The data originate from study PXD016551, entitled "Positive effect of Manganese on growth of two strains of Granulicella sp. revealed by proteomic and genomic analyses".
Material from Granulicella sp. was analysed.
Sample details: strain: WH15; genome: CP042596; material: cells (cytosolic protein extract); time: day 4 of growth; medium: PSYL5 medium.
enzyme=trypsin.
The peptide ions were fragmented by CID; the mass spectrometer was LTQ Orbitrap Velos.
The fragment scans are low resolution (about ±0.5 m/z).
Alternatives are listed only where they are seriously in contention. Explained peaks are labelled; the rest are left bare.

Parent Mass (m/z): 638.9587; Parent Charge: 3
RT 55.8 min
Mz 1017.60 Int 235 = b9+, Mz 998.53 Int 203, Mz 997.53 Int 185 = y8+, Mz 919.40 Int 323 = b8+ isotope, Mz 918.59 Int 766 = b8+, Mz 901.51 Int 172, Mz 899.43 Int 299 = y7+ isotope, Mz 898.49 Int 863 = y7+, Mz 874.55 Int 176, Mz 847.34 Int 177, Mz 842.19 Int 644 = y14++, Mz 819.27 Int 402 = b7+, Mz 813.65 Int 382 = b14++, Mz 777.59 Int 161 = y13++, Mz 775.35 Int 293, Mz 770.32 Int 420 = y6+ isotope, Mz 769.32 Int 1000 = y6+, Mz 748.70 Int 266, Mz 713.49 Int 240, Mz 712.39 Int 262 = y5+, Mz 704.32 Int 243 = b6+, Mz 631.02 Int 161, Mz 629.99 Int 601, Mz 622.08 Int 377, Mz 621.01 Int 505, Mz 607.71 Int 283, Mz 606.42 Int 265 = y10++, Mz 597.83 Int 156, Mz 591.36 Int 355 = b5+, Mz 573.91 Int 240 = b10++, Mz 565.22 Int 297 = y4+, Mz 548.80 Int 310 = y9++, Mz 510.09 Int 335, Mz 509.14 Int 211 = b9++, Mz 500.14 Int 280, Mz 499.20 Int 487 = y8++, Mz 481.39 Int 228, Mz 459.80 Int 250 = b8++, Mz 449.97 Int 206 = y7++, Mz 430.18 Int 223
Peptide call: TMETQLDVVEGM[+15.9949]QFDR
Reliability: 0.99
Mods: oxidation on M12
Formula: C79H127N21O30S2
Theoretical neutral mass: 1913.8499 Da
Precursor mass error: +2.3 ppm
Intensity explained: 65%
Cleavages seen: 11 of 15